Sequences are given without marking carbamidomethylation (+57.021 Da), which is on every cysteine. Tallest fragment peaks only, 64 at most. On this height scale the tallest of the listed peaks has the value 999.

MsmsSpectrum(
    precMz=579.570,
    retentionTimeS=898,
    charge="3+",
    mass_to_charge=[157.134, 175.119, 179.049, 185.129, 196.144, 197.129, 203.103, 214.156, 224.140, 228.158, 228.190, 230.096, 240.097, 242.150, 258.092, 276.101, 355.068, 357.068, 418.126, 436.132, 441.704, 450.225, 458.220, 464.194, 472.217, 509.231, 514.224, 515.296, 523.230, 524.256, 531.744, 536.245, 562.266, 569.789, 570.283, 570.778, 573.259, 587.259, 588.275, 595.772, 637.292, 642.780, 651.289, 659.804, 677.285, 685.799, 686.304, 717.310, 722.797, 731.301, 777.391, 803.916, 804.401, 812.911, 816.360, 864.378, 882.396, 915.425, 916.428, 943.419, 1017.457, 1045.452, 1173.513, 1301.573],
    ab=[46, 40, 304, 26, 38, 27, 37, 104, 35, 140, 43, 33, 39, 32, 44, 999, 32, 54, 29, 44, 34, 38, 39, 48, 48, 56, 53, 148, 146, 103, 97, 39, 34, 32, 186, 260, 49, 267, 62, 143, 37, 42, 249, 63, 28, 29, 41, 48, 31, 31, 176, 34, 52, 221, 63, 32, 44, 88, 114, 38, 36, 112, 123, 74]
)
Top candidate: TEHRPCTYQQCPC
How sure: almost certain, 99%
Elemental formula: C69H105N23O24S3
Intensity explained: 47%
Bond coverage: 7 of 12
Peptide ends: one end was not made by the enzyme
Order taken from the database: T1-R4, P5-T7
Labelled peaks: 179.049 (y1); 203.103 (a2); 258.092 (y2-H2O); 276.101 (y2); 436.132 (y3); 514.224 (b8-H2O^2+); 523.230 (b8^2+); 524.256 (b4); 587.259 (b9^2+); 642.780 (b10-NH3^2+); 651.289 (b10^2+); 722.797 (b11-NH3^2+); 731.301 (b11^2+); 864.378 (b7-H2O); 882.396 (b7); 1017.457 (a8); 1045.452 (b8); 1173.513 (b9); 1301.573 (b10)

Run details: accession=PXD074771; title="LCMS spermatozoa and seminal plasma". Taxonomy: Equus caballus. Digestion was done with trypsin. Instrument and fragmentation method: Q Exactive HF, HCD.